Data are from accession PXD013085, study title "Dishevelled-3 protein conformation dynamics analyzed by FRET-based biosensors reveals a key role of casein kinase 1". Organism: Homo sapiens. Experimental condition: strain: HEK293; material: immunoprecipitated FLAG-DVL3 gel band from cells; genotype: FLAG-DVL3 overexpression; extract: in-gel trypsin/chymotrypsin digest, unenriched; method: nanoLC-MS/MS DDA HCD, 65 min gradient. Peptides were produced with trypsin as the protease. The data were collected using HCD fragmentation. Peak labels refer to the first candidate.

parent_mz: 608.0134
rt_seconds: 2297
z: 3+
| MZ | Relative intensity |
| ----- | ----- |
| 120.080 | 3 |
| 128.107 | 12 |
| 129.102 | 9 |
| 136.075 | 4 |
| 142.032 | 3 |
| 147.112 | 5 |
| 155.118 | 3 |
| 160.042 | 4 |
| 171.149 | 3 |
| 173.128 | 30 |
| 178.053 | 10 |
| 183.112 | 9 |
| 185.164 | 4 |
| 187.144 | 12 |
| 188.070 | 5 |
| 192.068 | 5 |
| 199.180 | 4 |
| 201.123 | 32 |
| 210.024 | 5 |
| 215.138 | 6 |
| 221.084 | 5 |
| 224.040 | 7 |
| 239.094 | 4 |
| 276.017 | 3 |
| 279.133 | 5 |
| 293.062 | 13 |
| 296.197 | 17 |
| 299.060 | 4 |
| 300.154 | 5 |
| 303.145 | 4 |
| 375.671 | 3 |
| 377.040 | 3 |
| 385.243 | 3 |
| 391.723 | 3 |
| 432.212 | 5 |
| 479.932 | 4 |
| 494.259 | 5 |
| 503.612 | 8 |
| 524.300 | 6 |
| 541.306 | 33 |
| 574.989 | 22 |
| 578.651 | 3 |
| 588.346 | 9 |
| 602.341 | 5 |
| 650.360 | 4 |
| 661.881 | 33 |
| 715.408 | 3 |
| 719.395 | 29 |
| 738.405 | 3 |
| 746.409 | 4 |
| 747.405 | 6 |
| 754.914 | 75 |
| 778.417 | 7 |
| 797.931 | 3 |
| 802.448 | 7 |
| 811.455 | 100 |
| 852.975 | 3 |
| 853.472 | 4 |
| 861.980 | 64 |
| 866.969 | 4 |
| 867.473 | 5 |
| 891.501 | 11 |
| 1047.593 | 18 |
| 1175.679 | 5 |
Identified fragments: 147.112 is y1 +K | 494.259 is y4 +PSY | 650.360 is y5 +R | 778.417 is y6 +Q | 891.501 is y7 +L | 1047.593 is y9 +GV | 524.300 is y9^2+ | 1175.679 is y10 +K | 588.346 is y10^2+ | 661.881 is y11^2+ +F | 719.395 is y12^2+ +D | 754.914 is y13^2+ +A | 503.612 is y13^3+ | 811.455 is y14^2+ +L | 541.306 is y14^3+ | 861.980 is y15^2+ +T | 574.989 is y15^3+ | 201.123 is b2 +VT | 385.243 is b4 +LA | 129.102 is y1-H2O | 802.448 is y14-H2O^2+ | 852.975 is y15-H2O^2+ | 853.472 is y15-NH3^2+ | 183.112 is b2-H2O | 296.197 is b3-H2O | 173.128 is a2 | 602.341 is precursor-NH3^3+ | 187.144 is internal TL-CO | 215.138 is internal TL | 300.154 is internal LAD | 120.080 is imm. F | 136.075 is imm. Y
Proposed peptide: VTLADFKGVLQRPSYK, probability 99%
PTMs: none; Monoisotopic mass: 1821.0149 Da; Error: +1.9 ppm; Bond coverage: 12 of 15; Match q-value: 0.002; Protein match: Segment polarity protein dishevelled homolog DVL-3 (DVL3, Q92997); Protein positions: 28-43; Species: Homo sapiens; Observed mass: 1821.018 Da